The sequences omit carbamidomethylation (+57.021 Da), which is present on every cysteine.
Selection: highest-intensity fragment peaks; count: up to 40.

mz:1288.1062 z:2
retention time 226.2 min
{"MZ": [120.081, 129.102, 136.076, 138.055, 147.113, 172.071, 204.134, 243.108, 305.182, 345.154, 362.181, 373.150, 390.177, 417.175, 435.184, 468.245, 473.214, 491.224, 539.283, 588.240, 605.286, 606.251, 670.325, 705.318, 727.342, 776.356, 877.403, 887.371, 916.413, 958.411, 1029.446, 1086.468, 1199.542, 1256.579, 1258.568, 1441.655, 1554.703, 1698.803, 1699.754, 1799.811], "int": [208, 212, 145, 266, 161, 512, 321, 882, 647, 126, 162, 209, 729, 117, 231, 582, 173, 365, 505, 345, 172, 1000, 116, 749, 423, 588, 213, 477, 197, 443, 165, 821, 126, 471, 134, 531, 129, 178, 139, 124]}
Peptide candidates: {"(carb)-QAFTDVATGSLGQGLGAACGMAYTGK": "99%"}
PTMs: carbamylation on the N-terminus; Chemical formula: C108H171N31O38S2; Theoretical neutral mass: 2574.1843 Da; Matched intensity: 91%; Bonds covered: 21 of 25; Protein: Transketolase (TKT, P29401); Protein positions: 115-140; Species: Homo sapiens; Order not fixed by the main ion series: G9-L11, G12-Q13, G14-L15
Annotated peaks: 120.081 [immonium F], 129.102 [y1-H2O], 136.076 [immonium Y], 147.113 [y1], 172.071 [b1], 204.134 [y2], 243.108 [b2], 305.182 [y3], 362.181 [a3], 373.150 [b3-NH3], 390.177 [b3], 435.184 [int(AFTD)], 468.245 [y4], 473.214 [b4-H2O], 491.224 [b4], 539.283 [y5], 588.240 [b5-H2O], 606.251 [b5], 670.325 [y6], 705.318 [b6], 727.342 [y7], 776.356 [b7], 877.403 [b8], 887.371 [y8], 916.413 [b9-H2O], 958.411 [y9], 1029.446 [y10], 1086.468 [y11], 1256.579 [y13], 1441.655 [y15], 1698.803 [y18]

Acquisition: Species sampled: Homo sapiens. The sample: material: cell line; strain: SNU119. Cleavage enzyme: trypsin. The peptide ions were fragmented by HCD.